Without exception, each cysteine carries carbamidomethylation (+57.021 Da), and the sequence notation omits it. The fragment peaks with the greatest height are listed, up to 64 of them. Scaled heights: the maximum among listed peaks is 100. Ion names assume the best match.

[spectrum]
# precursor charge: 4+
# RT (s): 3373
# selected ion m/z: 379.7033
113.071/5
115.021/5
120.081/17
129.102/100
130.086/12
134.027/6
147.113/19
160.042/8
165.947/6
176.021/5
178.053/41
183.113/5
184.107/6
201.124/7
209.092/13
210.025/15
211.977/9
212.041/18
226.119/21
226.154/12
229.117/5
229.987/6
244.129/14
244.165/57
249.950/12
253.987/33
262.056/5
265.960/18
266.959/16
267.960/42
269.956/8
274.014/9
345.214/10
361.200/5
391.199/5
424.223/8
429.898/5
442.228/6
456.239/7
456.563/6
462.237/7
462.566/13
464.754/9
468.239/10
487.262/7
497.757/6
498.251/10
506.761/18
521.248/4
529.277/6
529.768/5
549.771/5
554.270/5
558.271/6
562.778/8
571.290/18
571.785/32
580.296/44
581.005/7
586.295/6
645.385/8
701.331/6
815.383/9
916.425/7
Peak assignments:
- 147.113: y1+ +K
- 244.165: y2+ +P
- 345.214: y3+ +T
- 506.761: y9++
- 580.296: y10++ +F
- 429.898: y11+++ +K
- 468.239: y12+++ +D
- 229.117: b2+ +LD
- 464.754: b8++
- 529.277: b9++ +E
- 586.295: b10++ +N
- 391.199: b10+++
- 129.102: y1-H2O+
- 130.086: y1-NH3+
- 226.154: y2-H2O+
- 442.228: y4-NH3+
- 497.757: y9-H2O++
- 498.251: y9-NH3++
- 571.290: y10-H2O++
- 571.785: y10-NH3++
- 244.129: b4-NH3++
- 456.239: b8-NH3++
- 201.124: a2+
- 361.200: int. FGR
- 120.081: immonium F
Peptide candidates:
- LDKFGRPNENTPK (confidence 99%)
PTMs: none; Elemental formula: C66H106N20O21; Theoretical neutral mass: 1514.7841 Da; Mass error: -0.0 ppm; Backbone bonds with an ion: 9 of 12; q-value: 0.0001

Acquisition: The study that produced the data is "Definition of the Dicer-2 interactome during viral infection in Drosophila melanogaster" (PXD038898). Species of origin: Drosophila melanogaster. Sample conditions: material: whole adult flies; extract: anti-GFP immunoprecipitate. Digestion: trypsin. Measurements were performed with Q Exactive as the instrument.